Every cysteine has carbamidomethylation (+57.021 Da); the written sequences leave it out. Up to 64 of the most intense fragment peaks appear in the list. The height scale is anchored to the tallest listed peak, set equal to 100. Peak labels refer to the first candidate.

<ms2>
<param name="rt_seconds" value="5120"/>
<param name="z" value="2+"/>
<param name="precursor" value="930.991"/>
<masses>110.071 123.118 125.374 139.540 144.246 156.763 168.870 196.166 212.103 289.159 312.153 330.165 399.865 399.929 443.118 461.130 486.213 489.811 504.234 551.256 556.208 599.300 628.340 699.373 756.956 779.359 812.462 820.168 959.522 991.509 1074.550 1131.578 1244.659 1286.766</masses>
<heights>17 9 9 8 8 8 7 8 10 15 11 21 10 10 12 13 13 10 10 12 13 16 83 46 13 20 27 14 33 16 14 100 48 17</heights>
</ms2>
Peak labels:
y2+	289.159
int(LSE-H2O)	312.153
int(LSE)	330.165
b5-H2O+	486.213
b5+	504.234
b6-H2O+	599.300
y5+	628.340
y6+	699.373
y7+	812.462
y8+	959.522
y9+	1074.550
y10+	1131.578
y11+	1244.659
Sequence: SSLSELLGDFLAPLENR
ID confidence: confident
Other possibilities: none close
Calculated mass: 1859.9629 Da
Backbone bonds with an ion: 9 of 16
Order not fixed by the main ion series: S1-E5, P13-E15, N16-R17

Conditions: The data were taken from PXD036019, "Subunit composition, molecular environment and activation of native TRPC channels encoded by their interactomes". The study covers Mus musculus and Rattus norvegicus. Sample details: material: brain plasma membrane-enriched fraction; genotype: TRPC1 knockout; treatment: affinity purification with anti-TRPC1 antibodies (1A+1B); extract: solubilised in ComplexioLyte CL-91. Peptides were generated by digestion with trypsin.